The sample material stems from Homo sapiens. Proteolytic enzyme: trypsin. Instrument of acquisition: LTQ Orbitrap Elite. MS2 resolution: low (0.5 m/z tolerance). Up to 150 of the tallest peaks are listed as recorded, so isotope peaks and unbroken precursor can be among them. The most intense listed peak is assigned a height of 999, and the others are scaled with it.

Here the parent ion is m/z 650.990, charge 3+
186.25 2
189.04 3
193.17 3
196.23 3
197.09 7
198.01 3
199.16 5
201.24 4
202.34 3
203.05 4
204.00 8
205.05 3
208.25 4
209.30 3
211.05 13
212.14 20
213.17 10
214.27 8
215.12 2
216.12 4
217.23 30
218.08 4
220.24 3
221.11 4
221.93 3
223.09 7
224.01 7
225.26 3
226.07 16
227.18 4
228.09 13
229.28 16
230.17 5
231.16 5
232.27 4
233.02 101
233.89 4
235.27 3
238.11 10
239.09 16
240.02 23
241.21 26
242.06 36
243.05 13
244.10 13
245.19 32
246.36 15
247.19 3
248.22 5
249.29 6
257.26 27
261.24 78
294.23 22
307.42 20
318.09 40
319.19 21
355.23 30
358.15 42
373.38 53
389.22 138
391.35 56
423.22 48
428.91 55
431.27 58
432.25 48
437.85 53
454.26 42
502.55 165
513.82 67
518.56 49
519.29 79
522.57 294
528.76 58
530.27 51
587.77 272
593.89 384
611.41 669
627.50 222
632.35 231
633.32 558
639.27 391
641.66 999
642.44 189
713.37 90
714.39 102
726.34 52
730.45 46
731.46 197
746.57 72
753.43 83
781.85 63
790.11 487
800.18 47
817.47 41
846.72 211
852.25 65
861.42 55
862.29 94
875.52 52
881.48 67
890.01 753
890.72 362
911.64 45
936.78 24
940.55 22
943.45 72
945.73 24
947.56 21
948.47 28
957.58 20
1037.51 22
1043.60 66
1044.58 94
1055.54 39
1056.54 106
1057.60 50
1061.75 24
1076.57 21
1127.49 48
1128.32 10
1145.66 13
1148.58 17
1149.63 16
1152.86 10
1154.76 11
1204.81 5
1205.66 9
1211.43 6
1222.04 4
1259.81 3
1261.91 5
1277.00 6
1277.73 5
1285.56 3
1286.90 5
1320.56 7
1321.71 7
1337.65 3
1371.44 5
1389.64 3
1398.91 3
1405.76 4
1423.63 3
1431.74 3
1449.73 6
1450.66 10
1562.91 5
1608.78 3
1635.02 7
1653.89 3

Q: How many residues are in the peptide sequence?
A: A total of 17 residues.

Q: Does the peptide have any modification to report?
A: Yes; a heavy SILAC label on R6 and a heavy SILAC label on R17.

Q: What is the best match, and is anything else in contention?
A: ATSLGR(+6)PEEEEDELAHR(+6) (0.99)

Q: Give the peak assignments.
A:
y2+	318.09
y3+	389.22
y6+	746.57
y7+	875.52
y13++	790.11
y14++	846.72
y15++	890.01
y15+++	593.89
y16++	940.55
y16+++	627.50
b4+	373.38
b9+	947.56
b10+	1076.57
b14++	781.85
b15++	817.47
y15-H2O+++	587.77
b3-H2O+	242.06
b4-H2O+	355.23
y4+ or y8++	502.55